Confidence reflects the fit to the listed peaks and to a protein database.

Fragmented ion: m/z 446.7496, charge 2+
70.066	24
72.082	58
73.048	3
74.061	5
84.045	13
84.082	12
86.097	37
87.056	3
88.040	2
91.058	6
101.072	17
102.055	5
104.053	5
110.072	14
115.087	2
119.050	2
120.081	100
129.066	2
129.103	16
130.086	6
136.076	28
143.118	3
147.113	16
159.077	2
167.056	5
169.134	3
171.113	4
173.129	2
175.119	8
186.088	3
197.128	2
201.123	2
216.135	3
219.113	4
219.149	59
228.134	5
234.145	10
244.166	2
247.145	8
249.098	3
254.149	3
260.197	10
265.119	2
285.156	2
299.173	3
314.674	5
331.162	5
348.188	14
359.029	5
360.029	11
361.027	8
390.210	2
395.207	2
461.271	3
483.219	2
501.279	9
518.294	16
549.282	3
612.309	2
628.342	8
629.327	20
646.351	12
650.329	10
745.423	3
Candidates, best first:
1. FVQGINSK 99%
Formula: C40H65N11O12
Calculated mass: 891.4814 Da
Error: +3.6 ppm
Bonds covered: 7 of 7
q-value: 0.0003
Precursor neutral mass: 891.485 Da
Residues the ladder does not order: none
Peak annotations: immonium V (72.08) | immonium Q-NH3 (84.05) | immonium K-NH3 (84.08) | immonium L/I (86.10) | immonium N (87.06) | immonium Q (101.07) | immonium F (120.08) | y1-H2O (129.10) | y1-NH3 (130.09) | int(GI-CO) (143.12) | y1 (147.11) | int(GI) (171.11) | int(QG) (186.09) | y2-H2O (216.14) | a2 (219.15) | int(VQ) (228.13) | y2 (234.15) | b2 (247.15) | int(VQG) (285.16) | int(QGI) (299.17) | y6-H2O^2 (314.67) | y3-NH3 (331.16) | y3 (348.19) | y4 (461.27) | y5 (518.29) | y6-H2O (628.34) | y6-NH3 (629.33) | y6 (646.35) | y7 (745.42)

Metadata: Digestion was done with trypsin. MS2 fragmentation method: HCD.